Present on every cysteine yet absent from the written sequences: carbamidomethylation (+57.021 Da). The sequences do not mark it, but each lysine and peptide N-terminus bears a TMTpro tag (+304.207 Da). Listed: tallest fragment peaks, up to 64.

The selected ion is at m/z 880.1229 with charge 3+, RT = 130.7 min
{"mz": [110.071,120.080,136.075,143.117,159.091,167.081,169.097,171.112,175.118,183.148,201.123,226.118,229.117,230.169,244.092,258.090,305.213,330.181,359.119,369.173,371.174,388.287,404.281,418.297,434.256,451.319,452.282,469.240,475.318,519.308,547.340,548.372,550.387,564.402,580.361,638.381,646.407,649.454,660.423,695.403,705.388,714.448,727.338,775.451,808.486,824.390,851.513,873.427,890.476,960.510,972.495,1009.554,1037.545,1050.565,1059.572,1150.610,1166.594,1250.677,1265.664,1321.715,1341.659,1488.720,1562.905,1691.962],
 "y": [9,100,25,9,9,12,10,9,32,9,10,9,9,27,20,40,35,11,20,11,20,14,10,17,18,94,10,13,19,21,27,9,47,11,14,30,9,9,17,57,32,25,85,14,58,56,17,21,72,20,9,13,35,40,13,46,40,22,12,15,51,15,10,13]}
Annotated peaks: 175.118 y1, 873.427 y6, 972.495 y7, 1341.659 y11, 1488.720 y12, 434.256 b1, 547.340 b2, 660.423 b3, 775.451 b4, 890.476 b5, 1037.545 b6, 1009.554 a6, 469.240 internal-PASNV, 120.080 imm F, 136.075 imm Y, 305.213 cleaved tag
First choice: ELIDDFIFPASNVYLQYMR [confident, 99%]
Mods: only the fixed ones
Monoisotopic mass: 2637.3474 Da
Share of listed intensity explained: 31%
Cleavages seen: 11 of 18
Taxon: Mus musculus
Observed mass: 2637.347 Da
Order taken from the database: P9-N12, Y14-M18

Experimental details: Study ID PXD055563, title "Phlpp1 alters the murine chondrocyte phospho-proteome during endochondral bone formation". The origin of the sample is Mus musculus. Sample details: material: chondrocytes; extract: total protein (unenriched); fraction: 11. The proteins underwent trypsin digestion. The mass spectrometer used for acquisition was Orbitrap Fusion Lumos.